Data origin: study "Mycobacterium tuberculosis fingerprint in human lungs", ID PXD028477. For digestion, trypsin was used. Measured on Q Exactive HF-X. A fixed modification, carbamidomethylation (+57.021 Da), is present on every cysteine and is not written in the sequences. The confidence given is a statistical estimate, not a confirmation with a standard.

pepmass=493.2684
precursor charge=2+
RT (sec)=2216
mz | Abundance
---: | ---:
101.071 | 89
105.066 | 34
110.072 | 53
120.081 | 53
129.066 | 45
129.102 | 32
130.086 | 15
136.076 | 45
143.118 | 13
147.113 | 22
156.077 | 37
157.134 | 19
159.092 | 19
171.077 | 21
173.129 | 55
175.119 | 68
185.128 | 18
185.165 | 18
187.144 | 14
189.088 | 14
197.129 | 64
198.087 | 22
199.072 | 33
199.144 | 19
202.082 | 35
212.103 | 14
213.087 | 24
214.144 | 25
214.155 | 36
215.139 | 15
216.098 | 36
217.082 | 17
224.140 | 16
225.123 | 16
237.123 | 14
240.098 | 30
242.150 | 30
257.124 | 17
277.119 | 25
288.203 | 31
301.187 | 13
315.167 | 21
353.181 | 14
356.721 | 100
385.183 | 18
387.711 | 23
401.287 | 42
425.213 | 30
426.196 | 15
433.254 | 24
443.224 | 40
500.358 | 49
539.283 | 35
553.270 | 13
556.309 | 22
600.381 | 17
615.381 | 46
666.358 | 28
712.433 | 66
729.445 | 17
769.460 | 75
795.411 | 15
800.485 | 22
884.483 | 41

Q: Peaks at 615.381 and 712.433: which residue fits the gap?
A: The spacing of 97.052 matches proline (P), whose residue mass is 97.053.

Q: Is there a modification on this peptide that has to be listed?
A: No, none.

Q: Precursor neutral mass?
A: 984.522 Da; that is (m/z − 1.00728) times 2.

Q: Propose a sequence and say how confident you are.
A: {"TDGPDVLLR": 0.99}

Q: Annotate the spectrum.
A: 175.119 y1, 288.203 y2, 401.287 y3, 500.358 y4, 615.381 y5, 712.433 y6, 356.721 y6^2, 769.460 y7, 884.483 y8, 217.082 b2, 199.072 b2-18, 189.088 a2

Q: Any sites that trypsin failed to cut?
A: Count: 0.

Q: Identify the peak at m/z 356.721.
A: m/z 356.721 is due to y6^2, that is, the last 6 residues (PDVLLR), charge 2+.

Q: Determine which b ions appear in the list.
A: b2.

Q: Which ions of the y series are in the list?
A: y1, y2, y3, y4, y5, y6, y7 and y8.